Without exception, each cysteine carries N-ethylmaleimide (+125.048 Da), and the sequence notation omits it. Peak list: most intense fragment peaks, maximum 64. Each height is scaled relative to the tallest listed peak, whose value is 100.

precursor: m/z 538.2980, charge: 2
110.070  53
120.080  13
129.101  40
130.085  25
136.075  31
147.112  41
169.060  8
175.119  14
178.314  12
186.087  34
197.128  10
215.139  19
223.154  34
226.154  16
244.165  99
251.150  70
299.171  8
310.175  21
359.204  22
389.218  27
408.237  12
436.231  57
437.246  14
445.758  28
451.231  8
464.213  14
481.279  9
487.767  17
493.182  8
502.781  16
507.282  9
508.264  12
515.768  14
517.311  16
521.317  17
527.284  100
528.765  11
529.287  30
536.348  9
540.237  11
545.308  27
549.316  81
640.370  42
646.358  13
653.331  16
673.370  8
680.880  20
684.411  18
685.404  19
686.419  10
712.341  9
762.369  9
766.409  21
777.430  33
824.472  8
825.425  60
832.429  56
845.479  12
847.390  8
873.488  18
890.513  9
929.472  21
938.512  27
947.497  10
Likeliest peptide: ANLHIPGEPK
ID confidence: 99%
Could also be: n/a
Mods: none | Chemical formula: C48H78N14O14 | Matched intensity: 64% | Precursor neutral mass: 1074.581 Da
Marked peaks: 147.112 -> y(1), 244.165 -> y(2), 527.284 -> y(5), 640.370 -> y(6), 777.430 -> y(7), 389.218 -> y(7)++, 890.513 -> y(8), 445.758 -> y(8)++, 502.781 -> y(9)++, 186.087 -> b(2), 299.171 -> b(3), 436.231 -> b(4), 549.316 -> b(5), 646.358 -> b(6), 832.429 -> b(8), 929.472 -> b(9), 129.101 -> y(1)-H2O, 130.085 -> y(1)-NH3, 226.154 -> y(2)-H2O, 873.488 -> y(8)-NH3, 437.246 -> y(8)-NH3++, 169.060 -> b(2)-NH3, 408.237 -> a(4), 521.317 -> a(5), 529.287 -> prec-H2O++, 223.154 -> int(LH-CO), 251.150 -> int(LH), 110.070 -> Imm-H

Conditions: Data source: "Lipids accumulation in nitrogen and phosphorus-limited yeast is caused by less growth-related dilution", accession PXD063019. Species in the dataset: Yarrowia lipolytica and Rhodotorula toruloides. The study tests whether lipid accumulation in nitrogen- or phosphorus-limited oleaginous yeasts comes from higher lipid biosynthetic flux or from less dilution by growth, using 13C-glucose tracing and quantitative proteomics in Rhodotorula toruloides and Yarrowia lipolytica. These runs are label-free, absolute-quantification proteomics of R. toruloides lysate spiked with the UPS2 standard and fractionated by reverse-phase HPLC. Cryomilled cells lysed in SDS, reduced, NEM-alkylated, methanol-chloroform precipitated, UPS2 spiked, LysC/trypsin digested, medium-pH reverse-phase fractionated into 24 fractions; label-free DDA on nLC-1200 with Orbitrap Fusion Lumos, 90-min gradient. The sample: strain: IFO0880; material: cells; method: label-free data-dependent acquisition, Orbitrap Fusion Lumos. The digesting enzyme was trypsin. The peptide ions were fragmented by HCD.